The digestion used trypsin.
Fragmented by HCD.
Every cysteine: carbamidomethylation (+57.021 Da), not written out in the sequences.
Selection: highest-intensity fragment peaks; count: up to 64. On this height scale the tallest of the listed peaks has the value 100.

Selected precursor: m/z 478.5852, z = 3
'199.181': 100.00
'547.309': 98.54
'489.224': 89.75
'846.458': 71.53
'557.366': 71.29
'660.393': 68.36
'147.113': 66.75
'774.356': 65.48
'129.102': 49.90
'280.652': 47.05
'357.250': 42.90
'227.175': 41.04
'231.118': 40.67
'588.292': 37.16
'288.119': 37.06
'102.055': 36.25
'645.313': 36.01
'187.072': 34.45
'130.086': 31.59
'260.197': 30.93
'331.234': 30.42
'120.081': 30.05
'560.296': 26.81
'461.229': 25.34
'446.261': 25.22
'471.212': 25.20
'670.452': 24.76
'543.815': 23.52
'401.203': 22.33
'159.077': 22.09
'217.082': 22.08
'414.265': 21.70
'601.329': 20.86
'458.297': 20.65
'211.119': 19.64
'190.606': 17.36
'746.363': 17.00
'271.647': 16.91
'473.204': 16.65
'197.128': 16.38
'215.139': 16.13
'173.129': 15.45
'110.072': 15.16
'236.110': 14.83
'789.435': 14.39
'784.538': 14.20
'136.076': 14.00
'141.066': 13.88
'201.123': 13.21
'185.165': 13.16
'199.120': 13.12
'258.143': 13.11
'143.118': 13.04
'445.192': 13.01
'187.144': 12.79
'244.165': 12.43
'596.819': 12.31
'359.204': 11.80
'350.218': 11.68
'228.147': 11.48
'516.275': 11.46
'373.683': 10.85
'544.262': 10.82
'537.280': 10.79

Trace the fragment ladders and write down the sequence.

Precursor m/z 478.5852 at 3+ works out to 1432.734 Da neutral mass.

The y series is read from the C-terminus and starts from water plus a proton (19.018):
y1 147.113: +128.095 = K
y2 260.197: +113.084 = L/I
y3 331.234: +71.037 = A
y4 446.261: +115.027 = D
y5 547.309: +101.048 = T
y6 660.393: +113.084 = L/I
y7 789.435: +129.042 = E
y8 846.458: +57.023 = G
Step from the final y ion to the whole peptide (MH+): 587.28 = a gap, left open

b-ion series, N-terminus onward, starting at 1.007 (a proton):
b2 228.147: +227.140 = possibly A + R, or L/I + N, or Q + V
b4 489.224: +261.077 = possibly C(+57.02) + T, or M(+15.99) + N
b5 588.292: +99.068 = V
b6 645.313: +57.021 = G
b7 774.356: +129.043 = E

Result: (227.140 Da)(261.077 Da)VGELTDALK, incomplete where a mass is shown. Leu and Ile weigh the same, so both are written L.

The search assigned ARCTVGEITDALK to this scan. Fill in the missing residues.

227.140: AR, 227.138 by calculation
261.077: C[Carbamidomethyl]T, 261.078 by calculation
The peptide's calculated mass is 1432.734 Da.

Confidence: confident, 99%
Ion assignments: {"147.113": "y1", "260.197": "y2", "331.234": "y3", "446.261": "y4", "547.309": "y5", "660.393": "y6", "789.435": "y7", "846.458": "y8", "228.147": "b2", "489.224": "b4", "588.292": "b5", "645.313": "b6", "774.356": "b7", "129.102": "y1-H2O", "130.086": "y1-NH3", "211.119": "b2-NH3", "471.212": "b4-H2O", "236.110": "b4-H2O++", "461.229": "a4", "560.296": "a5", "746.363": "a7", "258.143": "internal TVG", "288.119": "internal TDA", "401.203": "internal GEIT", "102.055": "immonium E"}